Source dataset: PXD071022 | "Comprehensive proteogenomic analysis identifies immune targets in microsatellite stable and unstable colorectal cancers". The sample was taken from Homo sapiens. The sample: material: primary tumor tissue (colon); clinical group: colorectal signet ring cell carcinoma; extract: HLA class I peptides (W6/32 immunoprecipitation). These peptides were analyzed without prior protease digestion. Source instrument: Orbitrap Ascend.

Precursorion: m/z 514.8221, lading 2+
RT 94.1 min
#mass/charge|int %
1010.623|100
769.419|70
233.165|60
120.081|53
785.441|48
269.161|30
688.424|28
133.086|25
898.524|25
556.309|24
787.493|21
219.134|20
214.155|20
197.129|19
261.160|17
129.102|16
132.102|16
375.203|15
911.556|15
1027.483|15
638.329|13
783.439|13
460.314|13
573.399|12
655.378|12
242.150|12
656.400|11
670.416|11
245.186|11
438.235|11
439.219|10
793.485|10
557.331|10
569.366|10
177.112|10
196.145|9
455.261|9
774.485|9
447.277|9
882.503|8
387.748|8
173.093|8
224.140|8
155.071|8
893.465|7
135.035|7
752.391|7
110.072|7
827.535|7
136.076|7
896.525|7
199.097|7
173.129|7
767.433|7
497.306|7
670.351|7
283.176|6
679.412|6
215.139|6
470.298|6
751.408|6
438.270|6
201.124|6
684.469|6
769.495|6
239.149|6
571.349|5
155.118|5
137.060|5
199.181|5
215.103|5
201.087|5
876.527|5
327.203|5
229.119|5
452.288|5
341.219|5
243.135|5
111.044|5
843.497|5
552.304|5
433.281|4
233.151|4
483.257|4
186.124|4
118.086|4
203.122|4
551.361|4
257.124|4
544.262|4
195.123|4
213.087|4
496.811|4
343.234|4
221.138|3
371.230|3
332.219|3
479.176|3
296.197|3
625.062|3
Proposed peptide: QLVDLKLTV (prob. 99%)
PTMs: none
Formula: C47H85N11O14
Monoisotopic mass: 1027.6277 Da
Error: +1.8 ppm
Share of listed intensity explained: 20%
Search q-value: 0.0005
Stretches of unproven order: Q1-L2
Peaks accounted for: 688.424: y6 | 787.493: y7 | 219.134: y2 | 214.155: a2 | 911.556: b8 | 460.314: y4 | 573.399: y5 | 242.150: b2 | 670.416: y6-18 | 438.235: b4-18 | 439.219: b4-17 | 793.485: b7-17 | 447.277: b8-18^2+ | 224.140: b2-18 | 679.412: b6-18 | 201.124: y2-18 | 341.219: b3 | 552.304: b5-17 | 118.086: y1 | 332.219: y3
Another precursor seems to contribute: FLNVTSVHL/2 at m/z 515.29, with 132.102: y1 | 261.160: b2 | 269.161: y2 | 375.203: b3 | 455.261: y4 | 556.309: y5 | 655.378: y6 | 769.419: y7 | 882.503: y8